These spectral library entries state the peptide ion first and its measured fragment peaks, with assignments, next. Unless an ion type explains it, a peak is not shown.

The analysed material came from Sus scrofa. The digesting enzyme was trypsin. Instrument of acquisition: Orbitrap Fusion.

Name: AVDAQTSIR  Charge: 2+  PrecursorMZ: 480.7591
101.071[7%] Imm-Q
143.119[91%] a2
159.077[7%] internal DA-28
171.114[26%] b2
175.120[15%] y1
183.114[5%] internal SI-18
187.072[5%] internal DA
201.125[3%] internal SI
215.104[4%] internal VD
286.142[18%] b3
288.204[5%] y2
329.187[4%] y6-18^2
357.181[9%] b4
375.240[7%] y3
471.759[4%] parent-18^2
476.284[29%] y4
485.236[5%] b5
586.323[7%] y5-18
587.314[9%] y5-17
604.344[34%] y5
675.384[29%] y6
772.403[5%] y7-18
773.388[5%] y7-17
790.413[100%] y7
Reliability: high, 99%

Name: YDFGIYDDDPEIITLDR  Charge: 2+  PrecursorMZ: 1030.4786
175.119[8%] y1
229.117[8%] internal LD
243.134[5%] internal EI
251.102[6%] a2
279.099[7%] b2
318.179[8%] internal FGI
320.124[6%] internal DFG
403.231[6%] y3
433.209[14%] internal DFGI
483.189[31%] b4
504.280[23%] y4
568.279[18%] a5
596.273[26%] b5
599.355[9%] y5-18
617.362[19%] y5
730.444[7%] y6
891.434[11%] y15^2
956.543[85%] y8
1071.567[17%] y9
1186.597[19%] y10
1301.623[44%] y11
1464.686[100%] y12
1577.767[9%] y13
1634.783[11%] y14
Reliability: high, 99%

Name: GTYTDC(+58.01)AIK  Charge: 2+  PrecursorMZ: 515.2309
129.102[6%] y1-18
130.086[7%] y1-17
131.081[33%] a2
136.076[91%] Imm-Y
141.066[5%] b2-18
147.113[18%] y1
159.076[19%] b2
237.123[16%] internal TY-28
260.197[8%] y2
265.119[9%] internal TY
304.129[12%] b3-18
331.235[5%] y3
348.087[5%] internal DC(+58.01)A
378.097[2%] internal TDC(+58.01)
380.145[2%] internal YTD
405.178[2%] b4-18
423.187[2%] b4
427.192[9%] y7-18^2
436.197[15%] y7^2
449.135[10%] internal TDC(+58.01)A
461.172[2%] internal DC(+58.01)AI
477.717[5%] y8-18^2
492.250[19%] y4
506.227[16%] parent-18^2
520.204[3%] b5-18
607.276[44%] y5
690.313[3%] y6-18
708.323[100%] y6
752.256[3%] b7-18
853.375[9%] y7-18
871.386[63%] y7
Reliability: high, 99%

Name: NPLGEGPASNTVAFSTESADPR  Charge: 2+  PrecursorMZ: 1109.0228
175.118[6%] y1
212.103[5%] b2
272.171[100%] y2
307.177[7%] b3-18
308.160[7%] b3-17
325.187[11%] b3
365.180[5%] b4-17
382.207[6%] b4
494.224[5%] b5-17
511.250[8%] b5
545.266[5%] y5
568.270[7%] b6
736.354[5%] b8
775.352[6%] y7
862.383[11%] y8
1009.458[10%] y9
1051.993[7%] y21^2
1052.501[12%] y21^2 M+1
1080.488[22%] y10
1100.515[13%] parent-17^2
1137.548[6%] b12
1179.555[8%] y11
1280.598[7%] y12
1394.641[8%] y13
1481.680[9%] y14
1649.752[10%] y16
1706.775[10%] y17
1707.790[12%] y17 M+1
1892.829[8%] y19
1945.875[6%] b20
Reliability: high, 99%